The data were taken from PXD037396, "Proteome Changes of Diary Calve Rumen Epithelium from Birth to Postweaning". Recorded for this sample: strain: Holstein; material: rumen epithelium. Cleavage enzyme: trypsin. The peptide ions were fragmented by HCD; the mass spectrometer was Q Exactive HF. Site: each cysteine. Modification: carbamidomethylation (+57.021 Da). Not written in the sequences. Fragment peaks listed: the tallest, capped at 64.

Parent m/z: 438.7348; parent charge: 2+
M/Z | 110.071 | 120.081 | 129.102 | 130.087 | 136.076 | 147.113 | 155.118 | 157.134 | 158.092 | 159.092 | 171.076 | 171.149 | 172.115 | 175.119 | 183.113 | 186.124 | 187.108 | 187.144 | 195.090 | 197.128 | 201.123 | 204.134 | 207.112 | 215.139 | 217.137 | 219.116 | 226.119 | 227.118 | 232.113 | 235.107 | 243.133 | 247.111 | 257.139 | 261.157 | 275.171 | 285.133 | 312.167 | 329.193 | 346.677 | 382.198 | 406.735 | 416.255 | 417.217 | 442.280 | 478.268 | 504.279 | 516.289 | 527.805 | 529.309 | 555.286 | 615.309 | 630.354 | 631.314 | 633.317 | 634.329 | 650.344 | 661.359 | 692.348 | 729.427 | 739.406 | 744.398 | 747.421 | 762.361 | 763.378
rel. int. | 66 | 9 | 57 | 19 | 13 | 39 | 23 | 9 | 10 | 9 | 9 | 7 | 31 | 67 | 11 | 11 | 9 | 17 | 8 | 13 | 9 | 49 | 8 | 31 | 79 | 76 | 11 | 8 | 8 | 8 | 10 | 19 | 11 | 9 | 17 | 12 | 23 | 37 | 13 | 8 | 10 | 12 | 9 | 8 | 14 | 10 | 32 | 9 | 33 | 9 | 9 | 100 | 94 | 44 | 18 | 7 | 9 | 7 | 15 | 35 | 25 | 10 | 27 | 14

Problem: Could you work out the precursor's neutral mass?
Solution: (m/z − 1.00728) × 2 = 875.455 Da.

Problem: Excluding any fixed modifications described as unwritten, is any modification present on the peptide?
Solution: Yes. Modification list: oxidation on M1.

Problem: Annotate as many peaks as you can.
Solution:
y6 630.35
a2 219.12
y1 175.12
y3 329.19
y5 529.31
y3-NH3 312.17
b2 247.11
y7 729.43
b2-CH4SO 183.11
prec-CH4SO^2 406.74
y1-NH3 158.09
y4 442.28

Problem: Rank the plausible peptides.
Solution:
1. M[Oxidation]VTSIPGR 99%

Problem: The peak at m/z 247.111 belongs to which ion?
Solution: At m/z 247.111: b2, corresponding to the first 2 residues (MV), charge 1+.